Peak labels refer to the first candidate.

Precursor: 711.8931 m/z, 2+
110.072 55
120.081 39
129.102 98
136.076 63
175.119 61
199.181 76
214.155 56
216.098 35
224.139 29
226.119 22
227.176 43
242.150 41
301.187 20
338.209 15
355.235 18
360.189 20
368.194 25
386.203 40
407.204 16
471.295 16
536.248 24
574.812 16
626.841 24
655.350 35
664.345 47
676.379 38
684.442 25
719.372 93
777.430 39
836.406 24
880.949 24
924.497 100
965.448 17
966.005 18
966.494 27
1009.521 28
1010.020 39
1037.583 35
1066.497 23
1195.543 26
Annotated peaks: 175.119 = y1 | 407.204 = y3 | 536.248 = y4 | 664.345 = y5 | 777.430 = y6 | 924.497 = y7 | 1037.583 = y8 | 626.841 = y10 2+ | 655.350 = y11 2+ | 386.203 = b4 | 574.812 = y9-NH3 2+ | 368.194 = b4-H2O | 120.081 = immonium F
Candidate: LGSQIFIKEMTR
Confidence: confident, 99%
PTMs: none; Molecular formula: C63H107N17O18S; Theoretical neutral mass: 1421.7701 Da; Precursor mass error: +1.1 ppm; Bonds covered: 9 of 11; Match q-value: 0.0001; Protein: Tight junction protein 2 (Tjp2, Q9Z0U1); Position in protein: 303-314; Observed mass: 1421.772 Da

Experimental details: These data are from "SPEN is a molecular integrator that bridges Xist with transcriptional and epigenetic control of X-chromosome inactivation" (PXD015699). Source species: Mus musculus. Experimental condition: material: nuclear extract; extract: GFP-trap immunoprecipitate. For digestion, trypsin was used. How were the spectra acquired? On Q Exactive HF-X, using HCD.